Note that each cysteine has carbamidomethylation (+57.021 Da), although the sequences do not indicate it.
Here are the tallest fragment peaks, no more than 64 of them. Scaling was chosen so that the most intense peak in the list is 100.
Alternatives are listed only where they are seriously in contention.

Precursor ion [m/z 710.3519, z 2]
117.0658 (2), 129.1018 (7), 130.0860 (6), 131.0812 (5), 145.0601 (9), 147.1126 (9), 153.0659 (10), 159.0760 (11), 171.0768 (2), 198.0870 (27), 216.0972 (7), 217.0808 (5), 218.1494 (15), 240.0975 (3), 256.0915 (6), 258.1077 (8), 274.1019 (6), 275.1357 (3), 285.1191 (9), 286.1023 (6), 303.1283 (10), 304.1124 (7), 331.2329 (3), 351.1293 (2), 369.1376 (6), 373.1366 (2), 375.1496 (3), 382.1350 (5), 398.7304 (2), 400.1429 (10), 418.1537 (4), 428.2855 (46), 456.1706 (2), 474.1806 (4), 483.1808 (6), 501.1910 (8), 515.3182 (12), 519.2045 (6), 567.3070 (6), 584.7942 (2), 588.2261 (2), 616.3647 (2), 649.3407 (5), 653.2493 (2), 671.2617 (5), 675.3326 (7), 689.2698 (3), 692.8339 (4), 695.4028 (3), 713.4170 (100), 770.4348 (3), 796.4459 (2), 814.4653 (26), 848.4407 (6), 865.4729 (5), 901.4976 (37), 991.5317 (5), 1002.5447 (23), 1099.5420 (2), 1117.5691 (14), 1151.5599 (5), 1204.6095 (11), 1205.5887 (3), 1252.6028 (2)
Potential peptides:
- GSASDTSTPTSPLAK (near certain, 99%)
Calculated mass: 1418.6889 Da | Share of listed intensity explained: 80% | Bond coverage: 13 of 14 | Protein: Uncharacterized protein (TGGT1_228770, S7WDD4) | Protein positions: 211-225 | Neutral mass: 1418.689 Da
Labelled peaks: 147.1126: y1 | 218.1494: y2 | 331.2329: y3 | 428.2855: y4 | 515.3182: y5 | 616.3647: y6 | 713.4170: y7 | 814.4653: y8 | 901.4976: y9 | 1002.5447: y10 | 1117.5691: y11 | 1204.6095: y12 | 145.0601: b2 | 216.0972: b3 | 303.1283: b4 | 418.1537: b5 | 519.2045: b6 | 129.1018: y1-H2O | 130.0860: y1-NH3 | 695.4028: y7-H2O | 398.7304: y8-H2O^2 | 198.0870: b3-H2O | 285.1191: b4-H2O | 400.1429: b5-H2O | 501.1910: b6-H2O | 588.2261: b7-H2O | 689.2698: b8-H2O | 117.0658: a2 | 275.1357: a4 | 131.0812: internal SA-CO | 159.0760: internal SA | 217.0808: internal DT | 256.0915: internal ASD-H2O | 274.1019: internal ASD | 286.1023: internal SDT-H2O | 304.1124: internal SDT | 375.1496: internal ASDT

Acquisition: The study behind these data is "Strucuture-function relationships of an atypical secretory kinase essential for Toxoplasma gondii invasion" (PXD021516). The sample material stems from Toxoplasma gondii GT1. Toxoplasma gondii tachyzoites with the rhoptry kinase RON13 knocked down were compared with parental parasites. RON4 was immunoprecipitated and analysed by mass spectrometry to study the RON complex. The study aims to show how RON13 affects phosphorylation and invasion. Digestion: trypsin. Source instrument: Q Exactive Plus.